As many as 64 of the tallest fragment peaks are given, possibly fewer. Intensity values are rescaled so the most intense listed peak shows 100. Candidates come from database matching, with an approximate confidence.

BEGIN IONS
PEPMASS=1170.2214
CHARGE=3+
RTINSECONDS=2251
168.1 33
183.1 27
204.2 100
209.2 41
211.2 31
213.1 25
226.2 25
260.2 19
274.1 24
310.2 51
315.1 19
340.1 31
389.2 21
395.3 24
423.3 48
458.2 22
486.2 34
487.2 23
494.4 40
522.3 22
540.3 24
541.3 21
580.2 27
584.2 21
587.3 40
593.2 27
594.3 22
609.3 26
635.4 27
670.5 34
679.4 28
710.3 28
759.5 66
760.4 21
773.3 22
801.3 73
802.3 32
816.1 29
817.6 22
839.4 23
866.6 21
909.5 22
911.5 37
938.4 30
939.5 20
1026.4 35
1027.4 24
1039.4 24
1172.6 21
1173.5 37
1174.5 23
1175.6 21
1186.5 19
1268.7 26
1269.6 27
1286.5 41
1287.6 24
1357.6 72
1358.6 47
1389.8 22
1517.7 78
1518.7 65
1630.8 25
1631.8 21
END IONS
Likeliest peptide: AHMEDNCPQFLAPDPLVIPMNHETEVTFQGK 99%
Elemental formula: C154H234N40O48S3; Bond coverage: 15 of 30; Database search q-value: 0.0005
Ions assigned: 204.2 y2 | 1517.7 y13 | 801.3 b7 | 1357.6 b12 | 759.5 y13++ | 1518.7 y13 13C | 1358.6 b12 13C | 209.2 b2 | 1286.5 b11 | 587.3 b10++ | 1173.5 b10 | 1026.4 b9 | 802.3 b7 13C | 340.1 b3 | 816.1 y14++ | 679.4 y6 | 1269.6 b11-NH3 | 580.2 y5 | 1630.8 y14 | 1027.4 b9 13C | 1287.6 b11 13C | 1174.5 b10 13C | 909.5 y8 | 584.2 b5 | 1631.8 y14 13C | 1175.6 y10 | 315.1 y3-NH3

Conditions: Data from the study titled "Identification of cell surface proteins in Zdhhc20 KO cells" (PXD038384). Biological source: Mus musculus. Experimental condition: material: pancreatic cancer cells; genotype: wild type (parental); extract: cell surface biotinylation enrichment. Digest: trypsin. Fragmentation by HCD; spectra measured on Orbitrap Fusion Lumos. Fragments were measured at unit resolution, so match them within 0.5 m/z.